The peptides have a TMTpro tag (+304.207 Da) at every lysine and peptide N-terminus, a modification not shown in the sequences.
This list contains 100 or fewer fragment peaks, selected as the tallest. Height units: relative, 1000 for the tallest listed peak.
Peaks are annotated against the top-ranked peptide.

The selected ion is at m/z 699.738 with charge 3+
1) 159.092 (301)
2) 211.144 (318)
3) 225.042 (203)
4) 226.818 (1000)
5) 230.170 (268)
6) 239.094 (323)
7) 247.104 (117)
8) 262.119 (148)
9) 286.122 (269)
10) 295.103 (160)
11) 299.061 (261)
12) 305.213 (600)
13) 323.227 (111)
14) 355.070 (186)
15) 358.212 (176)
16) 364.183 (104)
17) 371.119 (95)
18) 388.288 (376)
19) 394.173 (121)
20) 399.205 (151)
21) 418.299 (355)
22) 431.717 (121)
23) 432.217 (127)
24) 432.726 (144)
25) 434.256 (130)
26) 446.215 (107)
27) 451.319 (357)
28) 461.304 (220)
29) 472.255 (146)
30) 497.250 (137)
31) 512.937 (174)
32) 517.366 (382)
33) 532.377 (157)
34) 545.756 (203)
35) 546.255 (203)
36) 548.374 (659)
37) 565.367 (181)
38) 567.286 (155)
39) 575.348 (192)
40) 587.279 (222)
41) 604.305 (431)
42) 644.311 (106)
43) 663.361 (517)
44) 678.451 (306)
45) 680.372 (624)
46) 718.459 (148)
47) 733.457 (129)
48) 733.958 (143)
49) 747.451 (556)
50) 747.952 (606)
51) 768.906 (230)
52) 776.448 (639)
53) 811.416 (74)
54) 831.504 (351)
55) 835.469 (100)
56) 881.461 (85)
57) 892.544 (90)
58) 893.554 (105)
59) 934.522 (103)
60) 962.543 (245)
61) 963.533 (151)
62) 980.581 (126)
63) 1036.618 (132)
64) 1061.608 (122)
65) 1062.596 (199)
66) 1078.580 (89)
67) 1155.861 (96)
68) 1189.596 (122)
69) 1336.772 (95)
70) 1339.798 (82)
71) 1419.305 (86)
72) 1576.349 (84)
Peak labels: immonium W 159.092 | y2 247.104 | cleaved tag 305.213 | int. PLF 358.212 | y3 394.173 | b1 434.256 | int. PLFN 472.255 | y5-17 587.279 | y5 604.305 | b3 663.361 | int. WVK 718.459 | b7^2 747.451 | b7^2 isotope 747.952 | b4 776.448 | b5 962.543 | y6 1036.618 | b6 1061.608
Proposed peptides:
#1 EQTLWVKPLFNN: 99%
PTMs: only the fixed ones
Elemental formula: C86[13C]14H155N19[15N]4O25
Calculated monoisotopic mass: 2096.1916 Da
Matched intensity: 31%
Cleavages seen: 8 of 11
Taxon: Bdellovibrio bacteriovorus
Measured neutral mass: 2096.192 Da
Order taken from the database: Q2-T3, P8-L9

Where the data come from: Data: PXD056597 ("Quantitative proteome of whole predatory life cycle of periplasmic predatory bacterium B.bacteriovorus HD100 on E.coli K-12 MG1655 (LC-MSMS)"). This sample is of Bdellovibrio bacteriovorus HD100 origin. Experimental condition: strain: HD100 and K-12 MG1655; material: cell pellet; genotype: wild type; medium: Ca/HEPES buffer. Cleaved with trypsin. Acquired on Orbitrap Fusion Lumos.